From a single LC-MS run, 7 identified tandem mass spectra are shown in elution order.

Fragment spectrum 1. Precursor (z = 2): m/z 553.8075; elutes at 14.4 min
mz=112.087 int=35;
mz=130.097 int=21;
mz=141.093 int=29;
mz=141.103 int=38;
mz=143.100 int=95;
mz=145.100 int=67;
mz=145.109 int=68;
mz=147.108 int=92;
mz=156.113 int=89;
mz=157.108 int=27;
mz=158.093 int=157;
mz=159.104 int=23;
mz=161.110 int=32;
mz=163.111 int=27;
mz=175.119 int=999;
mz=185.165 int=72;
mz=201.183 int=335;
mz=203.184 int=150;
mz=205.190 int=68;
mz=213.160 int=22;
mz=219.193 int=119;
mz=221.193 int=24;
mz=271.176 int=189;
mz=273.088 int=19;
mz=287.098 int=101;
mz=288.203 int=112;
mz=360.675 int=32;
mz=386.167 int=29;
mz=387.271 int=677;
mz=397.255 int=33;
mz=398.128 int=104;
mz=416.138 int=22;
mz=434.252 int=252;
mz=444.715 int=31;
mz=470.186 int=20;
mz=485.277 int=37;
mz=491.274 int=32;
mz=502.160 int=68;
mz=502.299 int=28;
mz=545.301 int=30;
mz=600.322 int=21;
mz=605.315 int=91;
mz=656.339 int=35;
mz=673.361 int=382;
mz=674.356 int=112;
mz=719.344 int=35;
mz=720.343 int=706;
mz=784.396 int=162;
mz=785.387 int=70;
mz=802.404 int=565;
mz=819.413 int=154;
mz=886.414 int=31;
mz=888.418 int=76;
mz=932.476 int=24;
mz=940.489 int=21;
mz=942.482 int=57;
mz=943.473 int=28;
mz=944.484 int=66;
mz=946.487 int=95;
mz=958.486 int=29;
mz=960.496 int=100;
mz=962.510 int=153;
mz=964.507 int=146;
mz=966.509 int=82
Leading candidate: [iTRAQ8plex]-EGNDVIR
Assignment confidence: 99%
Identified fragments: 175.119 y(1) | 288.203 y(2) | 387.271 y(3) | 502.299 y(4) | 673.361 y(6) | 434.252 b(1) | 491.274 b(2) | 605.315 b(3) | 720.343 b(4) | 819.413 b(5) | 157.108 y(1)-H2O | 158.093 y(1)-NH3 | 271.176 y(2)-NH3 | 485.277 y(4)-NH3 | 656.339 y(6)-NH3 | 545.301 precursor-NH3²⁺ | 185.165 internal VI-CO | 213.160 internal VI | 287.098 internal GND | 386.167 internal GNDV | 112.087 imm(R-NH3)

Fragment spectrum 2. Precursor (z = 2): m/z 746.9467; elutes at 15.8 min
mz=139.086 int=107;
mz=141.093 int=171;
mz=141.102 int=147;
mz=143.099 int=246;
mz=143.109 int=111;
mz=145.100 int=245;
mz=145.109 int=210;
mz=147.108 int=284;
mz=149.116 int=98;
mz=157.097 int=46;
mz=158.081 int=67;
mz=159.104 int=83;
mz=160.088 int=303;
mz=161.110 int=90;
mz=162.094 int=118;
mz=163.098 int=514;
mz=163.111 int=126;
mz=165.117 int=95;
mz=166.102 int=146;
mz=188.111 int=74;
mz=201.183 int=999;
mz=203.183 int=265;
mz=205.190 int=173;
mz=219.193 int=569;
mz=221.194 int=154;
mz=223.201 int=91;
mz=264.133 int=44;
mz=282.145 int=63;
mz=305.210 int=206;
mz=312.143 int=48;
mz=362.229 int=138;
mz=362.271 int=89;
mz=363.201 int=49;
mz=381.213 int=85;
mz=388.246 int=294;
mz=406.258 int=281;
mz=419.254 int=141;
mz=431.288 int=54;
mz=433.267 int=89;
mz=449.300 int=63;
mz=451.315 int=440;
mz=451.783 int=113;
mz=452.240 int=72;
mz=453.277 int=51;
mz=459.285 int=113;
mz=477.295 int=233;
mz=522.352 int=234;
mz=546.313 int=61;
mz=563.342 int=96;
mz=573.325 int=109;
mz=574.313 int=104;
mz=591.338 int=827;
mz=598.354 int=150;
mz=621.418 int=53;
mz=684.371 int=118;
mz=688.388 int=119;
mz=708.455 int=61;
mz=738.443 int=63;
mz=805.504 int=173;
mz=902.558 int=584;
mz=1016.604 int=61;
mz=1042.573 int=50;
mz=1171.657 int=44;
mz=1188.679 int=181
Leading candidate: [iTRAQ8plex]-TANPPSVAK[iTRAQ8plex]
Assignment confidence: 99%
Identified fragments: 451.315 y(1) | 522.352 y(2) | 621.418 y(3) | 708.455 y(4) | 805.504 y(5) | 902.558 y(6) | 451.783 y(6)²⁺ | 1016.604 y(7) | 406.258 b(1) | 477.295 b(2) | 591.338 b(3) | 688.388 b(4) | 1042.573 b(8) | 459.285 b(2)-H2O | 573.325 b(3)-H2O | 574.313 b(3)-NH3 | 449.300 a(2) | 563.342 a(3) | 264.133 internal PPS-H2O | 282.145 internal PPS | 381.213 internal PPSV | 305.210 intact tag

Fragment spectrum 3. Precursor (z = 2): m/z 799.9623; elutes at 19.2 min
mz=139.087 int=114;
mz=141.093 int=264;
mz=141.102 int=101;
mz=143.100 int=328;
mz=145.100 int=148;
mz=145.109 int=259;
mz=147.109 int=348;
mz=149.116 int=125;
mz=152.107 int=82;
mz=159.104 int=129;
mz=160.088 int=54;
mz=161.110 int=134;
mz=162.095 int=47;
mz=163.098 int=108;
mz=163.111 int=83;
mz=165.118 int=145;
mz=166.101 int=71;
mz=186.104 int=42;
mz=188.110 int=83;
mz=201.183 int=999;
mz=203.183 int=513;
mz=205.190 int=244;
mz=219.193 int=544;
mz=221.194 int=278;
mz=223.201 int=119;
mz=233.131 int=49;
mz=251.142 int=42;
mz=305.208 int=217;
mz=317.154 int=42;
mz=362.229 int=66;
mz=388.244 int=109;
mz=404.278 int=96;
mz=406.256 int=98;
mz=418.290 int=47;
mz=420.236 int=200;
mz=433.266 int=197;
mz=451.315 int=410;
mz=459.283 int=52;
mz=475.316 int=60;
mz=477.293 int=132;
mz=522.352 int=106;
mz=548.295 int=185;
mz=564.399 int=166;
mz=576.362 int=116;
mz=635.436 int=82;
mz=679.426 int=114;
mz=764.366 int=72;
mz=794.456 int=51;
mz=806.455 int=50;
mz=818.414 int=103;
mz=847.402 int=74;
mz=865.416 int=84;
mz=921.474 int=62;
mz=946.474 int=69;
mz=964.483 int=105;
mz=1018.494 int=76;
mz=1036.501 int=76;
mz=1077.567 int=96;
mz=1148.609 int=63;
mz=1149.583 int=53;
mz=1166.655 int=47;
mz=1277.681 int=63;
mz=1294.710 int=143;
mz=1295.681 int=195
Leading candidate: [iTRAQ8plex]-QDSETVLAK[iTRAQ8plex]
Assignment confidence: 99%
Identified fragments: 451.315 y(1) | 522.352 y(2) | 635.436 y(3) | 1166.655 y(8) | 433.266 b(1) | 548.295 b(2) | 764.366 b(4) | 865.416 b(5) | 964.483 b(6) | 1077.567 b(7) | 1148.609 b(8) | 847.402 b(5)-H2O | 946.474 b(6)-H2O | 305.208 intact tag

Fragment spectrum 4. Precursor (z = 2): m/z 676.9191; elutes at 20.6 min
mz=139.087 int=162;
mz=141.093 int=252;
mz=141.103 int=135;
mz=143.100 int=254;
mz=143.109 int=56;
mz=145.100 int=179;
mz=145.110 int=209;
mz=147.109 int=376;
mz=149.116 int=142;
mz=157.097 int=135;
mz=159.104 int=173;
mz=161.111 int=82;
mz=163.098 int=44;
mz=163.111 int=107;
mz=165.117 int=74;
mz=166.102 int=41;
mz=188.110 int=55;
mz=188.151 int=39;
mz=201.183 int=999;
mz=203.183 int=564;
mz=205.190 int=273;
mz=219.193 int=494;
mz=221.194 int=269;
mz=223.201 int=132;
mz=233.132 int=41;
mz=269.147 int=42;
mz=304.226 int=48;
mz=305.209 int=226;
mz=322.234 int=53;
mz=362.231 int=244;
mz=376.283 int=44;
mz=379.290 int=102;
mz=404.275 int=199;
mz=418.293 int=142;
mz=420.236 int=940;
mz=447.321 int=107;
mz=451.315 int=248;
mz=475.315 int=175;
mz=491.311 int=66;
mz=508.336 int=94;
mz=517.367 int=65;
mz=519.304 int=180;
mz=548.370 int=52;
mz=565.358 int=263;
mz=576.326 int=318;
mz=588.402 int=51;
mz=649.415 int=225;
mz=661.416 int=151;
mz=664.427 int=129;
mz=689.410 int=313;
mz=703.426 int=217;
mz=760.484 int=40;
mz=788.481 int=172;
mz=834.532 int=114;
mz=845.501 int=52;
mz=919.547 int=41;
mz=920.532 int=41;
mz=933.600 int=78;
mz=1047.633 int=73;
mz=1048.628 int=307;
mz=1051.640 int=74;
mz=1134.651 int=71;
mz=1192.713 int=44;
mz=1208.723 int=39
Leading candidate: [iTRAQ8plex]-DVGLVGGK[iTRAQ8plex]
Assignment confidence: 99%
Identified fragments: 451.315 y(1) | 508.336 y(2) | 565.358 y(3) | 664.427 y(4) | 834.532 y(6) | 933.600 y(7) | 420.236 b(1) | 519.304 b(2) | 576.326 b(3) | 689.410 b(4) | 788.481 b(5) | 845.501 b(6) | 760.484 y(5)-NH3 | 491.311 a(2) | 661.416 a(4) | 305.209 intact tag

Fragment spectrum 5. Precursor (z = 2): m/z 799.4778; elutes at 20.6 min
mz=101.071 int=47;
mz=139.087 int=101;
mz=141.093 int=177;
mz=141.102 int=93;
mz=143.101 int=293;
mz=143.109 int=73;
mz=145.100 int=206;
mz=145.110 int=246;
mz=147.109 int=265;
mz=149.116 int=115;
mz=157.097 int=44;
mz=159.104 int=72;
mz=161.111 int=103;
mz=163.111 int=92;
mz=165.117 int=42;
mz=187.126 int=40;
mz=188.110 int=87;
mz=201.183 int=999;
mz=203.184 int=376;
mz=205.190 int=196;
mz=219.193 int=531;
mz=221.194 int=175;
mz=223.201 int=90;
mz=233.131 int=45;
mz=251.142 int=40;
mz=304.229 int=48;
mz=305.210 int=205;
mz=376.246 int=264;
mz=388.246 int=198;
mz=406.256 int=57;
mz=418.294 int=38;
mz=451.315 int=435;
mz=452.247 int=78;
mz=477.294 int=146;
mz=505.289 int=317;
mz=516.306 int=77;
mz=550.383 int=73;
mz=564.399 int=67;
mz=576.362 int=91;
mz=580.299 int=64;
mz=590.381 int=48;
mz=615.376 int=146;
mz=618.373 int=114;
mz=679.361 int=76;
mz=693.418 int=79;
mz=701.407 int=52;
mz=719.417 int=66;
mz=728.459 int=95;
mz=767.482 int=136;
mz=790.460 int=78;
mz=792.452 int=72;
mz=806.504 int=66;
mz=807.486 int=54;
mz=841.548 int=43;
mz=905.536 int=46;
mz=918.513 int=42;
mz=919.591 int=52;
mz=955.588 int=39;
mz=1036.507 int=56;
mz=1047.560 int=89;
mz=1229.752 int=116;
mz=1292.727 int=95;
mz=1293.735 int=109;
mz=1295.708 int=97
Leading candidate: [iTRAQ8plex]-M[Oxidation]QVILNQK[iTRAQ8plex]
Assignment confidence: 90%
Identified fragments: 451.315 y(1) | 693.418 y(3) | 806.504 y(4) | 919.591 y(5) | 452.247 b(1) | 580.299 b(2) | 792.452 b(4) | 905.536 b(5) | 516.306 b(2)-CH4SO | 615.376 b(3)-CH4SO | 728.459 b(4)-CH4SO | 955.588 b(6)-CH4SO | 767.482 precursor-CH4SO²⁺ | 101.071 imm(Q) | 305.210 intact tag

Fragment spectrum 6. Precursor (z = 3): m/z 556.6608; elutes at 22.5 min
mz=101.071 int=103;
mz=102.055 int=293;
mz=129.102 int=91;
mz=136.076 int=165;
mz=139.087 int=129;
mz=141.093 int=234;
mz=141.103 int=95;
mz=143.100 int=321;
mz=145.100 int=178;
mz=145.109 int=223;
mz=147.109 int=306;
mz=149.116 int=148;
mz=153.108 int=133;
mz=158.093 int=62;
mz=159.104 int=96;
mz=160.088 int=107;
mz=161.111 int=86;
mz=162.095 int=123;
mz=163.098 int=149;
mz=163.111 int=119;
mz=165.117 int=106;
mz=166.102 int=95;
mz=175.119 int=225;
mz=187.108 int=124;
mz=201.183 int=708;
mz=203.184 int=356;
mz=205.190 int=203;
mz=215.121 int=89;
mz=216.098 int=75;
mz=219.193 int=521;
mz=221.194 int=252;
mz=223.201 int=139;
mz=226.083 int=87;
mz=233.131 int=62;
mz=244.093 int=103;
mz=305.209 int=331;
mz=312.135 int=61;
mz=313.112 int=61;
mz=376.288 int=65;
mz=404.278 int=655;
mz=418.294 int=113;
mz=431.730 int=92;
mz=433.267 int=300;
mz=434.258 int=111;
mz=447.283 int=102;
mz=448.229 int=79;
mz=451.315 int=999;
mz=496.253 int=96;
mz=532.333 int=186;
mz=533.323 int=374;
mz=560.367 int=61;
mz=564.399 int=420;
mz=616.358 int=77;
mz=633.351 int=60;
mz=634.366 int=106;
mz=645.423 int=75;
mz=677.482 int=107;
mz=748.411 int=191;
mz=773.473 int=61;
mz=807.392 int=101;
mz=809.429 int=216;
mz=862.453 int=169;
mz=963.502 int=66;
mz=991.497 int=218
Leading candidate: [iTRAQ8plex]-VETNNELLK[iTRAQ8plex]
Assignment confidence: 99%
Identified fragments: 451.315 y(1) | 564.399 y(2) | 677.482 y(3) | 404.278 b(1) | 533.323 b(2) | 634.366 b(3) | 748.411 b(4) | 862.453 b(5) | 991.497 b(6) | 616.358 b(3)-H2O | 376.288 a(1) | 963.502 a(6) | 102.055 imm(E) | 305.209 intact tag

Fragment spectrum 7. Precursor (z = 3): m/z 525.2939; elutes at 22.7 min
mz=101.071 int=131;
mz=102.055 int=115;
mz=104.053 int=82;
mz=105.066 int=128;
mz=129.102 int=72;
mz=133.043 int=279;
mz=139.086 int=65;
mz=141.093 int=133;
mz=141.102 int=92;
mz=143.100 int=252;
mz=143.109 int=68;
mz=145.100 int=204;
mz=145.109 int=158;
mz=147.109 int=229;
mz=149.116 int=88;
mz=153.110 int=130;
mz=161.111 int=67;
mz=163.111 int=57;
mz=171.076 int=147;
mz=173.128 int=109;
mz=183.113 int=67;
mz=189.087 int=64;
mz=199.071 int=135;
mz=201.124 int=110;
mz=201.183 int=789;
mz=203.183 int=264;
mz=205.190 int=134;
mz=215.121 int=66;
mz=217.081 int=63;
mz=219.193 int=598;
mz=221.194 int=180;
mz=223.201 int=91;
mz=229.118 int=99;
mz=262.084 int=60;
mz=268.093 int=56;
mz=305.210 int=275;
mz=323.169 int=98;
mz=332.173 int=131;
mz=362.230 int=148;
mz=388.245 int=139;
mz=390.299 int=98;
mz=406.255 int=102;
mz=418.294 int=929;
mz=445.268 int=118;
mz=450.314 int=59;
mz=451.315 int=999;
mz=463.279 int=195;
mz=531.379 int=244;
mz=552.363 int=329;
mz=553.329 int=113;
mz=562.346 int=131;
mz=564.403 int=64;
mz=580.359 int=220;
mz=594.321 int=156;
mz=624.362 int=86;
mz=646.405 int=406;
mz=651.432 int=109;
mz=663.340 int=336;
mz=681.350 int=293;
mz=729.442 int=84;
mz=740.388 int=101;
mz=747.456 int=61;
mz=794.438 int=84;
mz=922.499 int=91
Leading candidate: [iTRAQ8plex]-LLDTSC[Carbamidomethyl]EK[iTRAQ8plex]
Assignment confidence: 99%
Identified fragments: 451.315 y(1) | 580.359 y(2) | 740.388 y(3) | 418.294 b(1) | 531.379 b(2) | 646.405 b(3) | 747.456 b(4) | 562.346 y(2)-H2O | 729.442 b(4)-H2O | 390.299 a(1) | 102.055 imm(E) | 133.043 imm(C(cam)) | 305.210 intact tag

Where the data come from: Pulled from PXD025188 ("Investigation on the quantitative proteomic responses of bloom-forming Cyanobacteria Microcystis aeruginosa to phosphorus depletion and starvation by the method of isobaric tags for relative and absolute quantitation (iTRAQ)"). Species: Microcystis aeruginosa. Cells ground in liquid nitrogen, TCA/acetone precipitation, SDT lysis, FASP trypsin digestion, 8-plex iTRAQ labelling, pooled, SCX fractionation into 15 fractions, C18 nanoLC-MS/MS (60 min) on Q Exactive, positive mode, top-10 HCD. Experimental condition: strain: FACHB-905; material: cells; medium: BG-11 with varied phosphorus; time: 7 days; mixed conditions: phosphorus 5.4 mg/L (2 replicates), 0.054 mg/L (3 replicates), 0 mg/L (3 replicates); fraction: SCX fraction 7. Protein digestion was performed with trypsin. Run on Q Exactive HF, fragmented with HCD.